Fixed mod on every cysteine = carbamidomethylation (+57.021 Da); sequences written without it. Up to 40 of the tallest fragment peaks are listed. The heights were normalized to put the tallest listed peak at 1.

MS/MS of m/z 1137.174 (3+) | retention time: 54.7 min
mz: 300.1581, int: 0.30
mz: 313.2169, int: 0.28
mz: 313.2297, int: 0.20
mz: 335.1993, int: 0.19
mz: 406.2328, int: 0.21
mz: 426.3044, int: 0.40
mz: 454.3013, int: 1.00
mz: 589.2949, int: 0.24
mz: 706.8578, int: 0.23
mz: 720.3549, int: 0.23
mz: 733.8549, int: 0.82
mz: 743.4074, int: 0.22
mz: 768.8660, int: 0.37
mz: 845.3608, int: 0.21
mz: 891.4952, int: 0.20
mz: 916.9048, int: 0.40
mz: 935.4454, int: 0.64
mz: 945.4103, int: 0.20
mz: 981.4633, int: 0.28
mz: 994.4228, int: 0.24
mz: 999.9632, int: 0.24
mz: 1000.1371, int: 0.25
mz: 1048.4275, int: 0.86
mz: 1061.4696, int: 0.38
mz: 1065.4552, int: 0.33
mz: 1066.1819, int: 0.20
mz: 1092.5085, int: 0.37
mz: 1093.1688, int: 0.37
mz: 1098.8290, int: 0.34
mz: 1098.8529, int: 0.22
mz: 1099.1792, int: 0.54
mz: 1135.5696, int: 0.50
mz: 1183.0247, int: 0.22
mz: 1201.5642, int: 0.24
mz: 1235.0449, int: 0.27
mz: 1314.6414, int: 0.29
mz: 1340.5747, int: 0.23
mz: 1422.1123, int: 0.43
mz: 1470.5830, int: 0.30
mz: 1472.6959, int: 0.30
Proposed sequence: EVAATEEDVTRLPS[+79.9663]PTS[+79.9663]PFSSLSQDQAATSK [65%] / EVAATEEDVTRLPS[+79.9663]PT[+79.9663]SPFSSLSQDQAATSK [10%] / EVAATEEDVTRLPSPT[+79.9663]S[+79.9663]PFSSLSQDQAATSK [5%] / other [20%]
Precursor neutral mass: 3408.500 Da
Peaks accounted for, taking the likeliest candidate: y19²⁺ 1048.4275 | y14²⁺ 733.8549 | y9 935.4454 | y11 1135.5696 | b3 300.1581 | b12 1314.6414 | b11 1201.5642 | y7 720.3549 | y24²⁺ 1340.5747 | y21²⁺ 1183.0247 | y4 406.2328 | b8 845.3608

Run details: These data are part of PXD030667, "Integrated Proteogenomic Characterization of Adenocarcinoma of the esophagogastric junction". Source species: Homo sapiens. Digest: trypsin. The instrument in this experiment was autoflex.